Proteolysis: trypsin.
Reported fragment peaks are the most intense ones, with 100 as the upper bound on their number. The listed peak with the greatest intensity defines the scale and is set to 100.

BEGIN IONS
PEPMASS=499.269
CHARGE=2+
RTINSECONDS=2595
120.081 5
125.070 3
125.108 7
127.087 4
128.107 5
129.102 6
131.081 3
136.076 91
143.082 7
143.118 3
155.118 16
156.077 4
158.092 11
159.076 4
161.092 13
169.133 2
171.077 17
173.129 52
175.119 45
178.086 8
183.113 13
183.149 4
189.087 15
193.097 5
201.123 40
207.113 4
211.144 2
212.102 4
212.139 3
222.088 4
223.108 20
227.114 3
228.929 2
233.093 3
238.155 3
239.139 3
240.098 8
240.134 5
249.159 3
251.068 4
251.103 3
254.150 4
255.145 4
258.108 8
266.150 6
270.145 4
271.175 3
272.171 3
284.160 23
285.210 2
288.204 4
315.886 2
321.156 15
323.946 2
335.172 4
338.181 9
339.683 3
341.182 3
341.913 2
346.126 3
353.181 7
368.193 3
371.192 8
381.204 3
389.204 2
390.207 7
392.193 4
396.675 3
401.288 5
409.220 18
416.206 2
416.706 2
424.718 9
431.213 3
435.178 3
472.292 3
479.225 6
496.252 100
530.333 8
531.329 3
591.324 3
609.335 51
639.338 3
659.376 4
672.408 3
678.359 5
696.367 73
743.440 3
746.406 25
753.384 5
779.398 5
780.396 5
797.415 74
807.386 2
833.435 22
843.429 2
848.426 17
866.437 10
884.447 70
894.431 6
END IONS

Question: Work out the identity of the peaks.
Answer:
y1 +R 175.12
y2 +Y 338.18
y3 +A 409.22
y4 +S 496.25
y5 +L 609.34
y6 +S 696.37
y7 +T 797.42
y8 +S 884.45
b2 +LS 201.12
b4 +TS 389.20
y1-NH3 158.09
y2-NH3 321.16
y3-NH3 392.19
y4-NH3 479.23
y5-H2O 591.32
y6-H2O 678.36
y6-H2O^2 339.68
y7-H2O 779.40
y7-H2O^2 390.21
y8-H2O 866.44
b2-H2O 183.11
b3-H2O 284.16
b4-H2O 371.19
a2 173.13
internal SA-CO 131.08
internal SA 159.08
internal ST-CO 161.09
internal ST-H2O 171.08
internal ST 189.09
Y immonium 136.08

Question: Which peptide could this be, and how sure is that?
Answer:
1. LSTSLSAYR [99%]

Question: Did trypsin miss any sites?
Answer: No site was missed.

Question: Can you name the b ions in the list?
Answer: b2 and b4.